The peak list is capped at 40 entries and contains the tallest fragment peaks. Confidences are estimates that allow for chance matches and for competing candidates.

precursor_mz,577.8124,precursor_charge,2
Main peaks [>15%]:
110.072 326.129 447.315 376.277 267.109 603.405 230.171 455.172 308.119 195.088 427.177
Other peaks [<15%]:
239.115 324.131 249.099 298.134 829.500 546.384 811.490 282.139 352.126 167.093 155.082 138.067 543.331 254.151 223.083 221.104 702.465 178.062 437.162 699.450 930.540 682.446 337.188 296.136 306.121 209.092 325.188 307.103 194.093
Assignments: y1 = 376.277, y2 = 447.315, y3 = 546.384, y4 = 603.405, y6 = 829.500, b3 = 326.129, b4 = 455.172, y6-H2O = 811.490, b3-H2O = 308.119, b4-H2O = 437.162, a3 = 298.134, a4 = 427.177, int(PG) = 155.082, int(GH-CO) = 167.093, int(GH) = 195.088, int(HE-CO) = 239.115, int(HE-H2O) = 249.099, int(PGV) = 254.151, int(HE) = 267.109, int(GHE-H2O) = 306.121, int(GHE) = 324.131, int(PGVA) = 325.188, imm. H = 110.072, intact tag = 230.171
Peptide: MGHEPGVAK[+229.1629] [very high, 99%]
Explained intensity: 91%; Backbone bonds with an ion: 6 of 8; Source protein: Claudin-11 (Cldn11, Q60771); Measured neutral mass: 1153.610 Da; Order taken from the database: M1-H3

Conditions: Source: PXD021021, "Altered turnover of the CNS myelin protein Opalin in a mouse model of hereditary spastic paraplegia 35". The sample analysed here came from Mus musculus. Sample details: material: brain myelin; mixed conditions: wild type and FA2H knockout at 6, 13 and 17 months. Cleaved with trypsin. The experiment used LTQ Orbitrap Velos as its mass spectrometer. Multiply charged fragments may be listed at their singly charged m/z, since the data were charge-deconvoluted.